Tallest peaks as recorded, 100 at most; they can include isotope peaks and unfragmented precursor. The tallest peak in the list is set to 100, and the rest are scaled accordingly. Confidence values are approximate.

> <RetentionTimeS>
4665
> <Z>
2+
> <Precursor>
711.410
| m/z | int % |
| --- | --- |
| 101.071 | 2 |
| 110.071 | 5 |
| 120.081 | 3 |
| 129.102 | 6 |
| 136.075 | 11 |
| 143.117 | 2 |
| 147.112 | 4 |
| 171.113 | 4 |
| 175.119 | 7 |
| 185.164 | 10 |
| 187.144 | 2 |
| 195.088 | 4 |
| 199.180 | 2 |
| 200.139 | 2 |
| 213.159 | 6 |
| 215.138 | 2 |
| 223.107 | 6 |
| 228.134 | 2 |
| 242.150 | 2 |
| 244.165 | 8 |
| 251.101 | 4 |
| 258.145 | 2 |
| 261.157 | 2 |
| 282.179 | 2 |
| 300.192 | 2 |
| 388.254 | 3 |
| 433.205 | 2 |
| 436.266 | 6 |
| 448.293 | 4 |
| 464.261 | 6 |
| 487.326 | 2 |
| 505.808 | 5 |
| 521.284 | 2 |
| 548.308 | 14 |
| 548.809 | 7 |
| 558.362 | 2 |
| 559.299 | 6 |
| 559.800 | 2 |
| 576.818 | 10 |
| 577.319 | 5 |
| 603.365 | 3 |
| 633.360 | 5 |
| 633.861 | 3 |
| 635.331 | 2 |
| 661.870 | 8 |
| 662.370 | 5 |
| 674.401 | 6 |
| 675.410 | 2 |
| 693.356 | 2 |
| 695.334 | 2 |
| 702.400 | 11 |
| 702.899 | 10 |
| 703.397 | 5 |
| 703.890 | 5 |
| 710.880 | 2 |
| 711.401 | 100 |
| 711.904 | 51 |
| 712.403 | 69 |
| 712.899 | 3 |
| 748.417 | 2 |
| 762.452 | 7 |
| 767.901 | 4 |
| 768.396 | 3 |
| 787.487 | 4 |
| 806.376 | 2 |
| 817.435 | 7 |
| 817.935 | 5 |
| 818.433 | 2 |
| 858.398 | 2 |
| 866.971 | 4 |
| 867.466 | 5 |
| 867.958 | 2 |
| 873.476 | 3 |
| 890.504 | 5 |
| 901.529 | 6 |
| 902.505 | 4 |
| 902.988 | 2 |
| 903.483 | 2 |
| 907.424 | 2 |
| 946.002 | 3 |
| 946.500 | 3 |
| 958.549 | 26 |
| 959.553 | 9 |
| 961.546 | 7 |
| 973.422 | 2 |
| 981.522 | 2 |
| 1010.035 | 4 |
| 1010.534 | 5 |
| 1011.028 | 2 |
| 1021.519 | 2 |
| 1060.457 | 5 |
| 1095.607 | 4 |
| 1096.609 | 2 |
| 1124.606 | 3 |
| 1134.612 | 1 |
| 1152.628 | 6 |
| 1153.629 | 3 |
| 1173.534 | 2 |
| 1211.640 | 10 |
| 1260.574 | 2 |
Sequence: VGIGHGNLAAMLLR
Chance of being right: 0.90
Runners-up: none
Mods: none; Chemical formula: C62H108N20O16S; Theoretical neutral mass: 1420.7973 Da; Cleavages seen: 12 of 13; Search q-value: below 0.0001; Precursor neutral mass: 1420.805 Da
Peaks accounted for: 711.401 precursor²⁺, 712.403 precursor²⁺ 13C2, 711.904 precursor²⁺ 13C, 958.549 y9, 548.308 y10²⁺, 702.400 precursor-H2O²⁺, 576.818 y11²⁺, 702.899 precursor-H2O²⁺ 13C, 959.553 y9 13C, 661.870 y13²⁺, 175.119 y1, 548.809 y10²⁺ 13C, 1152.628 y11, 464.261 b5, 674.401 y6, 129.102 a2, 436.266 a5, 559.299 b12-NH3²⁺, 901.529 y8, 662.370 y13²⁺ 13C, 633.360 y12²⁺, 577.319 y11²⁺ 13C, 703.397 precursor-H2O²⁺ 13C2, 110.071 imm H, 1095.607 y10, 787.487 y7, 712.899 precursor²⁺ 13C3, 1153.629 y11 13C, 603.365 y5, 633.861 y12²⁺ 13C, 521.284 b6, 1021.519 b11, 1096.609 y10 13C, 559.800 b12-NH3²⁺ 13C, 675.410 y6 13C, 635.331 b7, 228.134 int. GIG, 1134.612 b12
Probably mixed in: LVSYAQGFAVLQK (2+, m/z 712.40): 147.112 y1, 213.159 b2, 300.192 b3, 388.254 y3, 487.326 y4, 558.362 y5, 762.452 y7, 890.504 y8, 961.546 y9, 1124.606 y10, 1211.640 y11

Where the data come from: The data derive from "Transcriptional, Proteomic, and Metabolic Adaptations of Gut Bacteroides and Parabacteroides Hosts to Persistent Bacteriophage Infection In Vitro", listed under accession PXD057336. Proteolysis was carried out with trypsin. Fragmentation: HCD; instrument: Orbitrap Exploris 480.